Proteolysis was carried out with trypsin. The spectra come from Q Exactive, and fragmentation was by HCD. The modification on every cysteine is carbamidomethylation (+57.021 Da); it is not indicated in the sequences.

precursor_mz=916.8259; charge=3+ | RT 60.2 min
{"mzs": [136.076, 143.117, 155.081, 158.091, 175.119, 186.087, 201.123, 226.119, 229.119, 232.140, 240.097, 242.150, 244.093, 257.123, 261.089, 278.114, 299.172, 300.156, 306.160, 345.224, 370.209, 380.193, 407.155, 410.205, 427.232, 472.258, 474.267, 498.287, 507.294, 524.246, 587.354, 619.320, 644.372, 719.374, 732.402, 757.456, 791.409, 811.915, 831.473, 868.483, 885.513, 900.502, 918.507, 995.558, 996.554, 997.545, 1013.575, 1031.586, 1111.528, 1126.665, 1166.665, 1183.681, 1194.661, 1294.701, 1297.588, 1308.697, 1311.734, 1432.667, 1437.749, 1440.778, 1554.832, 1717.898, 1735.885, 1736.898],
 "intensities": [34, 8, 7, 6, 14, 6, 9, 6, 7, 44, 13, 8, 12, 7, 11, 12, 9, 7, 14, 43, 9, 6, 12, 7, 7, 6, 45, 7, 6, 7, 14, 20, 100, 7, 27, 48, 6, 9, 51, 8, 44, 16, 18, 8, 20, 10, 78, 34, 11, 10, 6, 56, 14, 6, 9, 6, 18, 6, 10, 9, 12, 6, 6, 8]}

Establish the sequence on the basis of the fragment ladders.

The neutral mass is 2747.456 Da for the 3+ precursor at m/z 916.8259.

y ladder, starting at 19.018 for water plus a proton, read from the C-terminus:
y1 175.119: +156.101 = R
y2 232.140: +57.021 = G
y3 345.224: +113.084 = L/I
y4 474.267: +129.043 = E
y5 587.354: +113.087 = L/I
y6 644.372: +57.018 = G
y7 757.456: +113.084 = L/I
y8 885.513: +128.057 = Q
y9 1013.575: +128.062 = Q
y10 1126.665: +113.090 = L/I
y11 1183.681: +57.016 = G
y12 1311.734: +128.053 = Q
y13 1440.778: +129.044 = E
y14 1554.832: +114.054 = N
y15 1717.898: +163.066 = Y
Step from the last y ion to MH+: 1030.57 = a gap, not read here

The b series is read from the N-terminus and starts from a proton (1.007):
b(n) 472.258: +471.251 = a gap, not read here
b(n) 619.320: +147.062 = F
b(n) 732.402: +113.082 = L/I
b(n) 831.473: +99.071 = V
b(n) 918.507: +87.034 = S
b(n) 1031.586: +113.079 = L/I
b(n) 1194.661: +163.075 = Y
b(n) 1308.697: +114.036 = N
b(n) 1437.749: +129.052 = E

Partial sequence: [471.251 Da]FLVSLYNEQGLQQLGLELGR. Any L could be I.

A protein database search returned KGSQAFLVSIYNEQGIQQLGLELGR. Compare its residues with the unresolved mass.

- KGSQA: calculated 471.244, observed 471.251
The whole peptide comes to 2747.461 Da, against 2747.456 measured.

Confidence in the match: 99%
Assignments:
y6: 644.372
y9: 1013.575
y11: 1183.681
b8: 831.473
y7: 757.456
y4: 474.267
y8: 885.513
y2: 232.140
y3: 345.224
b10: 1031.586
imm Y: 136.076
b7: 732.402
b6: 619.320
y9-NH3: 996.554
y12: 1311.734
b9: 918.507
b9-H2O: 900.502
b11: 1194.661
y5: 587.354
y1: 175.119
internal YN: 278.114
internal NE: 244.093
internal YNE: 407.155
y14: 1554.832
b13: 1437.749
y10: 1126.665
b15++: 811.915
internal IQQ: 370.209
internal QGI: 299.172
y13: 1440.778
internal SI: 201.123
b16 isotope: 1736.898
internal IQ: 242.150
y9-H2O: 995.558
y8-NH3: 868.483
y9-H2O++: 498.287
internal QQ: 257.123
internal QGIQ: 427.232
internal GLE: 300.156
b13++: 719.374
y12-NH3: 1294.701
y11-NH3: 1166.665
y1-NH3: 158.091
b12: 1308.697
internal QG: 186.087
b16: 1735.885
y9++: 507.294
y15: 1717.898
b5: 472.258